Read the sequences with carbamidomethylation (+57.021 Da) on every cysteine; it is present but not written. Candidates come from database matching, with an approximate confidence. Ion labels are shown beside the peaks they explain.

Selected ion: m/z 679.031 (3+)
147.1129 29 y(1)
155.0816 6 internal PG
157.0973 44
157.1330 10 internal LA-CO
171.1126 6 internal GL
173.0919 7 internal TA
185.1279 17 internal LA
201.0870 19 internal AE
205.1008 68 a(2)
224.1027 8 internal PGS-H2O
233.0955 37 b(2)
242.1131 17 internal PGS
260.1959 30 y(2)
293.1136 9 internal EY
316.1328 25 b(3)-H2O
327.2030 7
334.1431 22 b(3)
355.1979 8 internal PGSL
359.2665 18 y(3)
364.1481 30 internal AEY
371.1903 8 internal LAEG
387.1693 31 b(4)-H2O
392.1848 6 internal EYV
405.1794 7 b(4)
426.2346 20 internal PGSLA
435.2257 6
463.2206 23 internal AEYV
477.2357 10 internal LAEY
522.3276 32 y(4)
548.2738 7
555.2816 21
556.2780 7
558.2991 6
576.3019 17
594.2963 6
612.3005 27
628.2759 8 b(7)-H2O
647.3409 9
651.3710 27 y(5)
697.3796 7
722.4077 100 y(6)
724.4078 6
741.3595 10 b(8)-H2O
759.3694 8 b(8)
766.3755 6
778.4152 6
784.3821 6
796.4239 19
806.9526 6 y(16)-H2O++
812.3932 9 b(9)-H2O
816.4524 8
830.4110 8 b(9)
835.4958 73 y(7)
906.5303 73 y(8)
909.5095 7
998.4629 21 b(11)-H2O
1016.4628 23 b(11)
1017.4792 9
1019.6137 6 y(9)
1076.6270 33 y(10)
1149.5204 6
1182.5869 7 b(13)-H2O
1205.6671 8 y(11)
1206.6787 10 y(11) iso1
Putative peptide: TMTAPGSLAEGLALAEYVLK
ID confidence: firm, 99%
Also possible: none close
Modified residues: none
Monoisotopic mass: 2034.0707 Da
Bond coverage: 15 of 19
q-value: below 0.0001
Organism: Bdellovibrio bacteriovorus
Order not shown by the fragments: T1-M2, P5-L8

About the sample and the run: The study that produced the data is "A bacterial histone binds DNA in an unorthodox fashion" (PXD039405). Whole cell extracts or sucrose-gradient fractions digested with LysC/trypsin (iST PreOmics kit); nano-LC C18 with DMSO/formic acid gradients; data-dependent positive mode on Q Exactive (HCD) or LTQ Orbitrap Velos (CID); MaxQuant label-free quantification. Sample conditions: organism: Bdellovibrio bacteriovorus; material: cells; extract: whole cell extract; method: Q Exactive, HCD, 120 min gradient. The enzyme used for digestion was trypsin. Spectra were acquired by HCD fragmentation.